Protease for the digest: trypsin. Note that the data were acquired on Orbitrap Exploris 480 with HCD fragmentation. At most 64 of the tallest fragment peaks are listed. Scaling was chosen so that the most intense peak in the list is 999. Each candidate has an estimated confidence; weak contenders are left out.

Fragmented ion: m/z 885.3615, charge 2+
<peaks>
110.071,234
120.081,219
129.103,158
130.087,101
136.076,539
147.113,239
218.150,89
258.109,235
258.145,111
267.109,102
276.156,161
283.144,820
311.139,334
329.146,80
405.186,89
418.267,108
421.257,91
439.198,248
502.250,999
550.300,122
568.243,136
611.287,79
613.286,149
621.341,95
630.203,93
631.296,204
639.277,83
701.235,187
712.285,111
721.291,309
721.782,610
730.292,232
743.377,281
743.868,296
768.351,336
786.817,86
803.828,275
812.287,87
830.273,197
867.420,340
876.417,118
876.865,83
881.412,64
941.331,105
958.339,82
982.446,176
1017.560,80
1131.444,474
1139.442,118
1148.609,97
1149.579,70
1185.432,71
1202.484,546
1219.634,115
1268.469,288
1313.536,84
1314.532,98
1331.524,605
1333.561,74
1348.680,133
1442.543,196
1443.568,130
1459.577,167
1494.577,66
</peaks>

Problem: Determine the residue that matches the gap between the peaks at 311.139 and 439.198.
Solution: The step is 128.059; glutamine (Q) has residue mass 128.059 and matches it.

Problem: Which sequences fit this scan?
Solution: YFQEAC[Methylthio]DVHEPEEK, very strong

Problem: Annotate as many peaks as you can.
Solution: Imm-H 110.071, Imm-F 120.081, y1-H2O 129.103, y1-NH3 130.087, Imm-Y 136.076, y1 147.113, internal QE 258.109, y2-H2O 258.145, internal HE 267.109, y2 276.156, a2 283.144, b2 311.139, internal QEA 329.146, b3 439.198, y4 502.250, b4 568.243, y5-H2O 613.286, y5 631.296, b5 639.277, y12-H2O^2+ 721.291, y12-NH3^2+ 721.782, y12^2+ 730.292, y6 768.351, y13^2+ 803.828, y7 867.420, y8 982.446, y9 1131.444, y10 1202.484, b10 1268.469, y11 1331.524, y12-NH3 1442.543, y12 1459.577, b12 1494.577

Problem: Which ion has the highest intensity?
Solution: The ion observed at m/z 502.250 is y4. It represents the last 4 residues (PEEK), charge 1+.

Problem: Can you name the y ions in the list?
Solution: y1, y2, y4, y5, y6, y7, y8, y9, y10, y11, y12 and y13.

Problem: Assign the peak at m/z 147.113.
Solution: Peak at m/z 147.113, assigned y1: the last residue (K), charge 1+.

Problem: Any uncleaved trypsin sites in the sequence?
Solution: No missed sites.